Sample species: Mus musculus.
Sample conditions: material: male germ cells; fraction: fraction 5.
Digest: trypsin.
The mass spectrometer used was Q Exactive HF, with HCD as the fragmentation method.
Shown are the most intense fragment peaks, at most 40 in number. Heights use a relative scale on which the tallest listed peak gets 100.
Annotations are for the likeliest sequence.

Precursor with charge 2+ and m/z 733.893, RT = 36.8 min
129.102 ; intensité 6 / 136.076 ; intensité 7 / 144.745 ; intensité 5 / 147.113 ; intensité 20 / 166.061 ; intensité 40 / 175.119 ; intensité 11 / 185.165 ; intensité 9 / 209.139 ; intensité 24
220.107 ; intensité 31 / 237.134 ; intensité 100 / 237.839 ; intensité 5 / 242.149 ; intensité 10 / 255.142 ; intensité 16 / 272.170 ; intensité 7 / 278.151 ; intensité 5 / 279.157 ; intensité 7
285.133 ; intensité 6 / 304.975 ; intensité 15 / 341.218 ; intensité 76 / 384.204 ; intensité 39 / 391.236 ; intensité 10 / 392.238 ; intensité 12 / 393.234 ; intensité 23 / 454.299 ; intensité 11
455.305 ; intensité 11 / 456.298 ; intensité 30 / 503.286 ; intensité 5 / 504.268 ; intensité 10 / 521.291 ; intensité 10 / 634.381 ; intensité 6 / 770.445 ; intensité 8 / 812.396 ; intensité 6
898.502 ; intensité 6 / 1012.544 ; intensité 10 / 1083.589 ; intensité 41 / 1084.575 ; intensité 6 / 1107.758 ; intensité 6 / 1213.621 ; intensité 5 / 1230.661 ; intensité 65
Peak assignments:
y1 175.119
y4 456.298
y7 770.445
y8 898.502
y9 1012.544
y10 1083.589
y11 1230.661
b2 237.134
b3 384.204
y11-NH3 1213.621
a2 209.139
internal HF 285.133
Top hit: VHFANQSVQPLAR [very high, 99%]
Mods: none | Molecular formula: C65H103N21O18 | Theoretical neutral mass: 1465.7790 Da | Intensity explained: 48% | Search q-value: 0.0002 | Organism: Mus musculus | Precursor neutral mass: 1465.771 Da | Order not fixed by the main ion series: V1-H2, S7-Q9, P10-A12